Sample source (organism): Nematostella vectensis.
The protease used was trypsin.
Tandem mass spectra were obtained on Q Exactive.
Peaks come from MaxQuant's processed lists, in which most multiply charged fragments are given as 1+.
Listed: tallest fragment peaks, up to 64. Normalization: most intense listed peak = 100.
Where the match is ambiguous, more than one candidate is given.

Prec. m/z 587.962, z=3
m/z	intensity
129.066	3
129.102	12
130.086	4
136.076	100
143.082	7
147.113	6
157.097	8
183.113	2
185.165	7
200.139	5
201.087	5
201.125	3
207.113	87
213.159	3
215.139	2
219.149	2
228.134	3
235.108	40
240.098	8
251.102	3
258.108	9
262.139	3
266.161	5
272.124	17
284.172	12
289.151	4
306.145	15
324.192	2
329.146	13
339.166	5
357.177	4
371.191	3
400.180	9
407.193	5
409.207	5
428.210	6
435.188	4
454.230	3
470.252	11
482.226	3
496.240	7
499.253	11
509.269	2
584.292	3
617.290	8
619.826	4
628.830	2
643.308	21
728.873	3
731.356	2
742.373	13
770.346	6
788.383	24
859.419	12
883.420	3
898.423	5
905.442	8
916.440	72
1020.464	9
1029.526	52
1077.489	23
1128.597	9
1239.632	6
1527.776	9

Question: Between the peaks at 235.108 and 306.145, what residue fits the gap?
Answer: The residue mass of alanine (A) is 71.037, which matches the gap of 71.037.

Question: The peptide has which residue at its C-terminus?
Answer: Lysine, K.

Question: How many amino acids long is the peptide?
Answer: A total of 16 residues.

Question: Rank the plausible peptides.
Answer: AYAAEQVLGAGFNWHK (0.99)

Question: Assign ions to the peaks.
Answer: 136.076 -> imm. Y | 207.113 -> a2 | 916.440 -> y8 | 1029.526 -> y9 | 235.108 -> b2 | 788.383 -> y6 | 272.124 -> int. AAE | 306.145 -> b3 | 329.146 -> int. AEQ | 129.102 -> y1-H2O | 859.419 -> y7 | 284.172 -> y2 | 470.252 -> y3 | 1128.597 -> y10 | 400.180 -> int. AAEQ | 1527.776 -> y14 | 258.108 -> int. EQ | 240.098 -> int. EQ-H2O | 143.082 -> int. AA | 185.165 -> int. VL-CO | 147.113 -> y1 | 1239.632 -> y11-NH3 | 201.087 -> int. AE | 339.166 -> int. EQV-H2O | 266.161 -> y2-H2O | 200.139 -> int. QV-CO | 435.188 -> int. YAAE | 130.086 -> y1-NH3 | 357.177 -> int. EQV | 228.134 -> int. QV | 129.066 -> int. GA | 728.873 -> y13++ | 213.159 -> int. VL | 584.292 -> y4 | 628.830 -> y11++ | 731.356 -> y5

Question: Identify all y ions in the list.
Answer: y1, y2, y3, y4, y5, y6, y7, y8, y9, y10, y11, y13 and y14.

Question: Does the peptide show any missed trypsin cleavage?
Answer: Missed cleavages: none.

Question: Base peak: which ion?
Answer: The ion imm. Y accounts for m/z 136.076: the immonium ion of tyrosine.

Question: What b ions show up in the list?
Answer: b2 and b3.